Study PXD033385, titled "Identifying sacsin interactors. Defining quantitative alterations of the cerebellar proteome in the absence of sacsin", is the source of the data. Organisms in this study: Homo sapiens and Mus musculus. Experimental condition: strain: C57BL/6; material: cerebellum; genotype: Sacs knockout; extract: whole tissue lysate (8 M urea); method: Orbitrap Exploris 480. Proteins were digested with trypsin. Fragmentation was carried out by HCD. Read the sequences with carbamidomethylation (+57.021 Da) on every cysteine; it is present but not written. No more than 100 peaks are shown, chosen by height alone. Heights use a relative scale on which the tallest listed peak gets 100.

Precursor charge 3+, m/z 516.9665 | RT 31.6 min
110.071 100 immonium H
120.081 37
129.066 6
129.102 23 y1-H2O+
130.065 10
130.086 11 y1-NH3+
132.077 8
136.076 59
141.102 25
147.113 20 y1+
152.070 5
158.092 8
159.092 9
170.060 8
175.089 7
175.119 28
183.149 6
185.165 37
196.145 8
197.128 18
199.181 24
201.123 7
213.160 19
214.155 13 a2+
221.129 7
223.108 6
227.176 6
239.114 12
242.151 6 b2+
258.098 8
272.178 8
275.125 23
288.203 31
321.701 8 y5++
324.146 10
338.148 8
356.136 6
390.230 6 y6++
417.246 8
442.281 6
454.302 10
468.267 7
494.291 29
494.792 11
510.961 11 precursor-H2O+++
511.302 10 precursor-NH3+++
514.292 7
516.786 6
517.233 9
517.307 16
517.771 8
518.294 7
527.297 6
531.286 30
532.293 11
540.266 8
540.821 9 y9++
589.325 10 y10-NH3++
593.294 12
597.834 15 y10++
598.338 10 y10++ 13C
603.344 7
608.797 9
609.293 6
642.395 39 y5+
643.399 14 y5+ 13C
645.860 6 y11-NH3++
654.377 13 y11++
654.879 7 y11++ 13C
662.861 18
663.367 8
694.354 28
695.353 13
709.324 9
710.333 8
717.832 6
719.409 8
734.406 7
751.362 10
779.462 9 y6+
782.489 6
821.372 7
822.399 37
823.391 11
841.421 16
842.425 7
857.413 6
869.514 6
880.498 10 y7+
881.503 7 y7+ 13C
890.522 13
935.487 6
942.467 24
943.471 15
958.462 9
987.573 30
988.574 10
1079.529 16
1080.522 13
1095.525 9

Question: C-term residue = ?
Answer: K (lysine).

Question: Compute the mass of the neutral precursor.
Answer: 1547.878 Da, from (m/z − 1.00728) × 3.

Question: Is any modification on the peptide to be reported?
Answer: No, nothing to report.

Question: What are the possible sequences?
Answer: QLLNSITHPEIRK (very high)

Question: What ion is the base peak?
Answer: For m/z 110.071, the assignment is immonium H: the immonium ion of histidine.

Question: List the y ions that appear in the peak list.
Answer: y1, y5, y6, y7, y9, y10 and y11.

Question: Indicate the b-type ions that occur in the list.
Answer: b2.

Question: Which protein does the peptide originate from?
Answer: Dephospho-CoA kinase domain-containing protein (Dcakd, Q8BHC4, Mus musculus), residues 81 to 93.